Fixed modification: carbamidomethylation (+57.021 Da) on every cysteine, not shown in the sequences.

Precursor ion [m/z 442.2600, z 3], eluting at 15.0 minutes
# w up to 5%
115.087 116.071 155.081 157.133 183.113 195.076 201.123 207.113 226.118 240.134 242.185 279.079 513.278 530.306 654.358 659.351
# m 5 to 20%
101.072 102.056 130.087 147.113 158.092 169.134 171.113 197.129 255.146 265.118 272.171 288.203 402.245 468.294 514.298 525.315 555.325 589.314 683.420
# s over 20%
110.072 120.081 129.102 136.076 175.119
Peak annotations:
175.12	y1
272.17	y2
468.29	y4
555.33	y5
683.42	y6
514.30	y10 2+
158.09	y1-NH3
255.15	y2-NH3
171.11	a2
Best candidate: TPVSGSLKSPVPR
Match probability: 99%
Modified residues: none | Elemental formula: C58H101N17O18 | Calculated mass: 1323.7510 Da | Backbone bonds with an ion: 6 of 12 | Protein match: THO complex subunit 2 (THOC2, Q8NI27) | Location: 1385-1397 | Taxon: Homo sapiens

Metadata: The biological source of the sample is Homo sapiens. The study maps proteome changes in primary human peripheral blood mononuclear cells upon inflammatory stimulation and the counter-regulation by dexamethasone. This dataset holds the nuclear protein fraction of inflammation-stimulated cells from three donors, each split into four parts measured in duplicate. Recorded for this sample: material: peripheral blood mononuclear cells; treatment: inflammatory stimulation; extract: nuclear proteins; method: Q Exactive LC-MS/MS. The enzyme used for digestion was trypsin. The fragmentation method was HCD.